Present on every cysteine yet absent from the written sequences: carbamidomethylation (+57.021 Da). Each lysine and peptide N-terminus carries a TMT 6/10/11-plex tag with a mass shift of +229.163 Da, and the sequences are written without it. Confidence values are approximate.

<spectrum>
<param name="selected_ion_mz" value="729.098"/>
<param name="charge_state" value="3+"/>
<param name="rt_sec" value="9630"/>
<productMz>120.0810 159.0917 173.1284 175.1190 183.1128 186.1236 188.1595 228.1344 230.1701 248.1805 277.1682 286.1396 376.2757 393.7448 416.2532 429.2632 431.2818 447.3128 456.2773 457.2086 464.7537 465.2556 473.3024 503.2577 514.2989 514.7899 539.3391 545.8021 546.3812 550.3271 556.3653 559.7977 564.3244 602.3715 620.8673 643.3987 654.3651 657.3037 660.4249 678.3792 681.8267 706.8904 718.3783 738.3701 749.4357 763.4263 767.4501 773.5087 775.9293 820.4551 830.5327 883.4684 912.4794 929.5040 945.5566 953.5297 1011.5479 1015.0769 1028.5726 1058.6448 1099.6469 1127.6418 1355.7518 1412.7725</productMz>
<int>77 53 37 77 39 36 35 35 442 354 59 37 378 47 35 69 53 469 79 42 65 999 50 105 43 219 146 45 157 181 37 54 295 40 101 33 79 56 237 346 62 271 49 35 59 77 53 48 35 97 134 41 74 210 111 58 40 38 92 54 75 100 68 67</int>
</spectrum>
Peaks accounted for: y1 376.28 | y2 447.31 | y3 546.38 | y4 660.42 | y5 773.51 | y6 830.53 | y7 945.56 | y8 1058.64 | b2 473.30 | b6 929.50 | b6²⁺ 465.26 | b7 1028.57 | b7²⁺ 514.79 | b8 1127.64 | b8²⁺ 564.32 | b9²⁺ 620.87 | b10 1355.75 | b10²⁺ 678.38 | b11 1412.77 | b11²⁺ 706.89 | b12²⁺ 763.43 | b13²⁺ 820.46 | y4-NH3 643.40 | b2-NH3 456.28 | b3-NH3²⁺ 277.17 | b6-NH3 912.48 | b7-NH3 1011.55 | a8 1099.65 | internal-LN 228.13 | internal-IDG 286.14 | internal-PPFD 457.21 | imm. F 120.08 | cleaved tag 230.17
Ranked matches:
1) SRPPFDVVIDGLNVAK | near certain, 99%
Modified residues: only the fixed ones
Calculated mass: 2184.2672 Da
Intensity explained: 72%
Taxon: Homo sapiens
Order not fixed by the main ion series: S1-R2, P3-D6

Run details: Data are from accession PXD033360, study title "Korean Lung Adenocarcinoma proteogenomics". Source species: Homo sapiens. Conditions of this sample: material: lung tissue; clinical group: never-smoker lung adenocarcinoma without EGFR or ALK alteration; extract: tryptic peptides, high-pH reversed-phase fraction, global proteome; fraction: 12. Proteins were subjected to digestion with trypsin. Recorded with HCD fragmentation (instrument: Q Exactive).